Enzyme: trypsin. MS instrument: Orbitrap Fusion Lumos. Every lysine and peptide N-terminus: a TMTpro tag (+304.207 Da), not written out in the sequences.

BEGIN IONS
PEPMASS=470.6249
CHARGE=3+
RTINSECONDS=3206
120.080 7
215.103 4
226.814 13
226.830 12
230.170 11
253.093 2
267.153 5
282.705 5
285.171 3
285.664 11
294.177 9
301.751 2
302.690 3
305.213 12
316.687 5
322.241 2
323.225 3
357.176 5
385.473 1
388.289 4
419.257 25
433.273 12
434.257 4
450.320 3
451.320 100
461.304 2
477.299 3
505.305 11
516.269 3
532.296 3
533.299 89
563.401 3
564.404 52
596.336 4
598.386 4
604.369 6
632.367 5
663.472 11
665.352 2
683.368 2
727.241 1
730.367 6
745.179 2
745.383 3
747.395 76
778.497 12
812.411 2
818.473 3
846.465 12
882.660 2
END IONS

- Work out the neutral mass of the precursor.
  The calculation (m/z − 1.00728) × 3 returns 1408.853 Da.

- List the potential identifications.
  NNVDVIK - 99%

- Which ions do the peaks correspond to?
  451.320 → y1
533.299 → b2
747.395 → b4
564.404 → y2
419.257 → b1
846.465 → b5
305.213 → intact tag
778.497 → y4
663.472 → y3
505.305 → a2
730.367 → b4-NH3
604.369 → a3
282.705 → y2++
632.367 → b3
215.103 → int. VD
516.269 → b2-NH3
818.473 → a5

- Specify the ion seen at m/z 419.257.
  Identity of m/z 419.257: b1 - the first residue (N), charge 1+.

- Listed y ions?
  y1, y2, y3 and y4.

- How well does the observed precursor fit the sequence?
  The error is -0.5 ppm relative to the theoretical m/z of 470.6251.